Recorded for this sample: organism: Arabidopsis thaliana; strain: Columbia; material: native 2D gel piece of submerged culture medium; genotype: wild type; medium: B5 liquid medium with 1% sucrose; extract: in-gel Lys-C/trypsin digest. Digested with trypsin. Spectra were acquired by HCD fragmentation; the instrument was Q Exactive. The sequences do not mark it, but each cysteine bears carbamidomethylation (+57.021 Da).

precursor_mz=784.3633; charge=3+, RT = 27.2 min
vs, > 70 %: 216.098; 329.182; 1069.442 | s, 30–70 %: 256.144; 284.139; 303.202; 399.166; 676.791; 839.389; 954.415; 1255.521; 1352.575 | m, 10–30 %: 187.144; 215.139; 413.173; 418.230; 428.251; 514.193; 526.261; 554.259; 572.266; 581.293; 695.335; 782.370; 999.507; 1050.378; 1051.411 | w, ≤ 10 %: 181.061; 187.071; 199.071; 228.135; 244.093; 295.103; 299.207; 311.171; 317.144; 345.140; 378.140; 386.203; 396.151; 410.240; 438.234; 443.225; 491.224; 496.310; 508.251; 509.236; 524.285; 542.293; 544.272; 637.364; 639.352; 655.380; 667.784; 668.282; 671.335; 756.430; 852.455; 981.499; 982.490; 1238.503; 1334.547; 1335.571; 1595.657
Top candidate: SQLVGGLTGGEPWDDGSNYDGVK [very high]
Calculated mass: 2350.0713 Da; Neutral mass: 2350.068 Da
Explained peaks:
  303.202 y3
  418.230 y4
  581.293 y5
  695.335 y6
  782.370 y7
  839.389 y8
  954.415 y9
  1069.442 y10
  1255.521 y11
  1352.575 y12
  676.791 y12++
  1595.657 y15
  216.098 b2
  329.182 b3
  428.251 b4
  542.293 b6
  655.380 b7
  756.430 b8
  999.507 b11
  1238.503 y11-NH3
  667.784 y12-H2O++
  668.282 y12-NH3++
  199.071 b2-NH3
  311.171 b3-H2O
  410.240 b4-H2O
  524.285 b6-H2O
  637.364 b7-H2O
  852.455 b10-H2O
  981.499 b11-H2O
  982.490 b11-NH3
  187.071 internal GE
  187.144 internal LT-CO
  215.139 internal LT
  228.135 internal GGL
  244.093 internal GGE
  256.144 internal PW-CO
  284.139 internal PW
  345.140 internal TGGE
  399.166 internal PWD
  514.193 internal PWDD